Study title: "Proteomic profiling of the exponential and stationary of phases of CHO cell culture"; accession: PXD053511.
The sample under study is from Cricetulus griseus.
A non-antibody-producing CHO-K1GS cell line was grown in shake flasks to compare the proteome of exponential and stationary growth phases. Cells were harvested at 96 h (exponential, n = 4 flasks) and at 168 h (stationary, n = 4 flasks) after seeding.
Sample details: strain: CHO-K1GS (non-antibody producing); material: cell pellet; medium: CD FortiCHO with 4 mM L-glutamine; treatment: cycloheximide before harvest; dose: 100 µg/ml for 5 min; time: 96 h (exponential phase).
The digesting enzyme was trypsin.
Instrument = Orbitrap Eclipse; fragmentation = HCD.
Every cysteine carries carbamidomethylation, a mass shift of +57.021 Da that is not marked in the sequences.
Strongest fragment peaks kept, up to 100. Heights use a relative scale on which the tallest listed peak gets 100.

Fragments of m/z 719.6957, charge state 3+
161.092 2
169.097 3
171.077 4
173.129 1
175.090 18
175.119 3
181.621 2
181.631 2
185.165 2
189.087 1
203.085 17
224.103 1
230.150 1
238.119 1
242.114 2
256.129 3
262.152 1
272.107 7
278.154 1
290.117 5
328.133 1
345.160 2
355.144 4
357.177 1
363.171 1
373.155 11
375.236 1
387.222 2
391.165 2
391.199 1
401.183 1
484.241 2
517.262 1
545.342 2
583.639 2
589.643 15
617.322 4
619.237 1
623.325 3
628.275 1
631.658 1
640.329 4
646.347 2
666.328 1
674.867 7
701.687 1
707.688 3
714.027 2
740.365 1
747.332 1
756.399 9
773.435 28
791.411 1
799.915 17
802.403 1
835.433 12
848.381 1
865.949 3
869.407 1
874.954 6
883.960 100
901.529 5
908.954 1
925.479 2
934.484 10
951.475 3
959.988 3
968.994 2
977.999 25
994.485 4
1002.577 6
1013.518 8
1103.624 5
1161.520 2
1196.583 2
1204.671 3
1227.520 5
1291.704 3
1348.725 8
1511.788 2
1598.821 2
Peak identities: 161.092 internal-ST-CO; 169.097 internal-PA; 171.077 internal-ST-H2O; 175.090 a2; 175.119 y1; 189.087 internal-ST; 203.085 b2; 230.150 internal-TK; 238.119 internal-PAS-H2O; 256.129 internal-PAS; 262.152 y2; 272.107 b3-H2O; 290.117 b3; 357.177 internal-ASTP; 363.171 a4; 373.155 b4-H2O; 375.236 y3; 387.222 y7²⁺; 391.165 b4; 545.342 y5; 623.325 y18³⁺; 628.275 b7-H2O; 674.867 y13²⁺; 756.399 y14²⁺; 773.435 y7; 799.915 y15²⁺; 835.433 y16²⁺; 874.954 y17-H2O²⁺; 883.960 y17²⁺; 901.529 y8; 925.479 y18-H2O²⁺; 934.484 y18²⁺; 968.994 y19-H2O²⁺; 977.999 y19²⁺; 1002.577 y9; 1013.518 y20²⁺; 1103.624 y10; 1204.671 y11; 1291.704 y12; 1348.725 y13; 1511.788 y14; 1598.821 y15
Putative IDs:
  MASTPASYGSTTTKPMGLLSR: 0.99
Modified residues: none
Theoretical neutral mass: 2156.0606 Da
Share of listed intensity explained: 80%
Bond coverage: 18 of 20
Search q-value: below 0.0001
Order not shown by the fragments: P15-M16, G17-L18